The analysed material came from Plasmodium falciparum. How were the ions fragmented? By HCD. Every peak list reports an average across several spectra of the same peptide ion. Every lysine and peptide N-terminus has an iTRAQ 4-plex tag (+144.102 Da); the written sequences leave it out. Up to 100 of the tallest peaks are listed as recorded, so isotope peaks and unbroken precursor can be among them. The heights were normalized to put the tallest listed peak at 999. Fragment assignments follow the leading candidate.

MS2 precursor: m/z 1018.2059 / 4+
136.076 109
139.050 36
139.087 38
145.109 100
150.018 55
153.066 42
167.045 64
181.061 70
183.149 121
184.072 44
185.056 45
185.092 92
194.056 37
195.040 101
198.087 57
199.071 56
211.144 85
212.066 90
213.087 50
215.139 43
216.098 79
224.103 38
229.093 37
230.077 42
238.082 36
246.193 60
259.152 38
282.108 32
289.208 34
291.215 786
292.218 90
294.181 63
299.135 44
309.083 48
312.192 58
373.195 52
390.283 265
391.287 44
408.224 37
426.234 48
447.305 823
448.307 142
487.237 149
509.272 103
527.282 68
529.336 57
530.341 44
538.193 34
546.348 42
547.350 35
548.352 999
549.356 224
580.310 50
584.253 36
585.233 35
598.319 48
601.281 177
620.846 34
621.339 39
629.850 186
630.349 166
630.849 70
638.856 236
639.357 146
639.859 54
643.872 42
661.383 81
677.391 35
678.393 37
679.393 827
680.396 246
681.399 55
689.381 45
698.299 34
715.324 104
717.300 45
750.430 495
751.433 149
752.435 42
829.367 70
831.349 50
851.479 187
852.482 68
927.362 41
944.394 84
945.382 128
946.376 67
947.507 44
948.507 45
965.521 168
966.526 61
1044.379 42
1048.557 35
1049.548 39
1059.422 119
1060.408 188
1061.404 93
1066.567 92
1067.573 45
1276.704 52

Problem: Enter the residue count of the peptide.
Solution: 35 residues long.

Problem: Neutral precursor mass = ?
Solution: 4068.794 Da; that is (m/z − 1.00728) times 4.

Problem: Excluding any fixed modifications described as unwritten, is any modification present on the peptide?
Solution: None to report.

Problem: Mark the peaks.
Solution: y(1) +K = 291.22, y(2) +V = 390.28, y(3) +G = 447.31, y(4) +T = 548.35, y(5) +M = 679.39, y(6) +A = 750.43, y(7) +T = 851.48, y(8) +N = 965.52, y(9) +T = 1066.57, y(11) +PL = 1276.70, y(11)(2+) = 638.86, y(12)(2+) +T = 689.38, b(1) +N = 259.15, b(2) +N = 373.20, b(3) +N = 487.24, b(4) +N = 601.28, b(5) +N = 715.32, b(6) +N = 829.37, b(7) +D = 944.39, b(8) +D = 1059.42, y(4)-H2O = 530.34, y(5)-H2O = 661.38, y(8)-H2O = 947.51, y(9)-H2O = 1048.56, y(9)-NH3 = 1049.55, y(11)-H2O(2+) = 629.85, b(4)-NH3 = 584.25, b(5)-NH3 = 698.30, b(7)-NH3 = 927.36, PL-CO internal = 183.15, DP-CO internal = 185.09, NT-H2O internal = 198.09, PL internal = 211.14, DP internal = 213.09, LT internal = 215.14, NT internal = 216.10, NN internal = 229.09, ND internal = 230.08, TPL-H2O internal = 294.18, TPL internal = 312.19, PLTN internal = 426.23, PLTNT internal = 527.28, PLTNTA internal = 598.32, imm Y = 136.08, whole tag = 145.11, y(1) iso1 = 292.22, y(2) iso1 = 391.29, y(3) iso1 = 448.31, y(4) iso1 = 549.36, y(11)-H2O(2+) iso1 = 630.35, y(11)-H2O(2+) iso2 = 630.85, y(11)(2+) iso1 = 639.36, y(11)(2+) iso2 = 639.86, y(5) iso1 = 680.40, y(5) iso2 = 681.40, y(6) iso1 = 751.43, y(6) iso2 = 752.44, y(7) iso1 = 852.48, y(8)-H2O iso1 = 948.51, y(8) iso1 = 966.53, y(9) iso1 = 1067.57

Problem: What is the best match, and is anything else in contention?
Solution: NNNNNNDDPDNNNNNNSNYNTGTTPLTNTAMTGVK (99%)